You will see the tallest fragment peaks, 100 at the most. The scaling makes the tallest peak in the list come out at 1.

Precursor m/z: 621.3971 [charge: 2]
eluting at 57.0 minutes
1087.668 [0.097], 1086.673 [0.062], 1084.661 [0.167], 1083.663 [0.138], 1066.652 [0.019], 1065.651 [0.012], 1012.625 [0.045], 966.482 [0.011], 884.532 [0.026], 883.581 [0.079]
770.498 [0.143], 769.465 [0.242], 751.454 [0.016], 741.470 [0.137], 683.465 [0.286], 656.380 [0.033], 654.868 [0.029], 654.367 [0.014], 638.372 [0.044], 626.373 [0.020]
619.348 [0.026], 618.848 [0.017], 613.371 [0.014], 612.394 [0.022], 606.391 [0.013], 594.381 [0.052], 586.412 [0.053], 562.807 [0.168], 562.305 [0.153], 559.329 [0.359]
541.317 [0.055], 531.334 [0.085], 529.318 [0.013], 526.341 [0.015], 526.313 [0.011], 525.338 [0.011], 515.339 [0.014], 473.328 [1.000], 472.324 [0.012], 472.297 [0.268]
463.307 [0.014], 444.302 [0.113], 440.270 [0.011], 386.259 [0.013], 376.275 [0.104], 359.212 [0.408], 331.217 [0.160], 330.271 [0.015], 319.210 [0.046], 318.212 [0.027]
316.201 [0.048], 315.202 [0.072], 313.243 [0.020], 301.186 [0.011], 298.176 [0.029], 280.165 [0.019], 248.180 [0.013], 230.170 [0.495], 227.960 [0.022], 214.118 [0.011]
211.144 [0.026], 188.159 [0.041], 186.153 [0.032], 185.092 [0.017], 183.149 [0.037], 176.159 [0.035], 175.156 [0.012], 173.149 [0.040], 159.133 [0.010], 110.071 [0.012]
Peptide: [+229.1629]-ELSPLPK[+229.1629]
Est. probability: 0.99
Runners-up: none in contention
PTMs: a TMT 6/10/11-plex tag on the N-terminus and a TMT 6/10/11-plex tag on K7 | Formula: C52[13C]8H102N10[15N]2O15 | Calculated mass: 1240.7797 Da | Precursor mass error: -0.0 ppm | Explained intensity: 72% | Cleavages seen: 6 of 6 | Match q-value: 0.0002 | Protein match: threonine--tRNA ligase (ThrRS, Q8MRL7) | Location: 75-81 | Residues whose order the peaks leave open: none
Identified fragments: 473.328 y2, 230.170 cleaved tag, 359.212 b1, 559.329 b3, 683.465 y4, 472.297 b2, 769.465 b5, 331.217 a1, 770.498 y5, 741.470 a5, 444.302 a2, 376.275 y1, 531.334 a3, 883.581 y6, 541.317 b3-H2O, 586.412 y3, 638.372 b4-H2O, 183.149 PL-CO internal, 656.380 b4, 298.176 LSP internal, 211.144 PL internal, 612.394 p-H2O++, 280.165 LSP-H2O internal, 185.092 SP internal, 751.454 b5-H2O

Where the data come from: Organism(s): Drosophila melanogaster. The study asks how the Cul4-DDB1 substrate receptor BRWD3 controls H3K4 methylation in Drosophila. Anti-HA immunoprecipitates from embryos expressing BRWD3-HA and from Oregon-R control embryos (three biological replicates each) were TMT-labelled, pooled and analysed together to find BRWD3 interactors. Conditions of this sample: material: embryos; time: 18-24 h after egg laying; extract: anti-HA immunoprecipitation; mixed conditions: BRWD3-HA IP and Oregon-R control IP, 3 replicates each. Peptides were generated by digestion with trypsin. Instrument used: Orbitrap Fusion. Fragmentation used: HCD.